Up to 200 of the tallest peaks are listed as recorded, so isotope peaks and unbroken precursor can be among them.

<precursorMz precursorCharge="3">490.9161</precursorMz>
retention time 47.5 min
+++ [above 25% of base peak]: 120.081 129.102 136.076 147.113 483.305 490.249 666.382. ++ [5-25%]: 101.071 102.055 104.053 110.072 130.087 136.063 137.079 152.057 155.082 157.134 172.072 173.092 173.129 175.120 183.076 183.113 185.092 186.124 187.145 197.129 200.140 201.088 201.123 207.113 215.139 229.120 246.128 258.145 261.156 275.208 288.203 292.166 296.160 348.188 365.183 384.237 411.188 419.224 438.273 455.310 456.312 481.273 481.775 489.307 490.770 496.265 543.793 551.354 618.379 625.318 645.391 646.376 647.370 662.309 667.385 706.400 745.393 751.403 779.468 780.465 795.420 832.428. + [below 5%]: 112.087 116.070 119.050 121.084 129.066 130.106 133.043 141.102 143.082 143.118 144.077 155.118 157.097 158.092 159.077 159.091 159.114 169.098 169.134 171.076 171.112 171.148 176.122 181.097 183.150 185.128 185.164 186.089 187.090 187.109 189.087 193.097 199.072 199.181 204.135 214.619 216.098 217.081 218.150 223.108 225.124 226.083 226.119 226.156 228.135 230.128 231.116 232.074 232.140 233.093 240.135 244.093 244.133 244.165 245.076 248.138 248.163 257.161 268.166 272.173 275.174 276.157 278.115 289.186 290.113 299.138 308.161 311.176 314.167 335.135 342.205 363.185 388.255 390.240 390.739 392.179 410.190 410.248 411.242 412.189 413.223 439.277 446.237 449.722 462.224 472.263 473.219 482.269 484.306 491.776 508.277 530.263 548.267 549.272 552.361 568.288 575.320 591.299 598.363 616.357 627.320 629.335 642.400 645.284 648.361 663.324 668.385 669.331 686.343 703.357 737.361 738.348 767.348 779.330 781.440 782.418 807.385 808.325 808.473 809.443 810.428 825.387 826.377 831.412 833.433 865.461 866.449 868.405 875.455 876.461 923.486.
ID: RINVYYNEASGGK, probability 0.99
PTMs: none
Share of listed intensity explained: 30%
Protein: Tubulin beta chain (DPMN_108108, A0A9D4K800)
Observed mass: 1469.726 Da
Termini: one end was not made by the enzyme
What each peak is:
m/z 147.113: y1+
m/z 204.135: y2+
m/z 261.156: y3+
m/z 348.188: y4+
m/z 419.224: y5+
m/z 548.267: y6+
m/z 662.309: y7+
m/z 825.387: y8+
m/z 384.237: b3+
m/z 483.305: b4+
m/z 646.376: b5+
m/z 809.443: b6+
m/z 923.486: b7+
m/z 129.102: y1-H2O+
m/z 130.087: y1-NH3+
m/z 186.124: y2-H2O+
m/z 187.109: y2-NH3+
m/z 244.133: y3-NH3+
m/z 530.263: y6-H2O+
m/z 645.284: y7-NH3+
m/z 629.335: b5-NH3+
m/z 455.310: a4+
m/z 781.440: a6+
m/z 216.098: ASG internal
m/z 102.055: imm(E)
m/z 112.087: imm(R-NH3)
m/z 136.076: imm(Y)
m/z 130.106: y1-H2O+ M+1
m/z 137.079: imm(Y) M+1
m/z 456.312: a4+ M+1
m/z 484.306: b4+ M+1
m/z 549.272: y6+ M+1

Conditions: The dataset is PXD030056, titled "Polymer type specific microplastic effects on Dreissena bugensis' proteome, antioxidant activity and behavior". Material from Dreissena rostriformis bugensis was analysed. Experimental condition: material: digestive gland. Digested with trypsin. Data were collected on Q Exactive HF-X.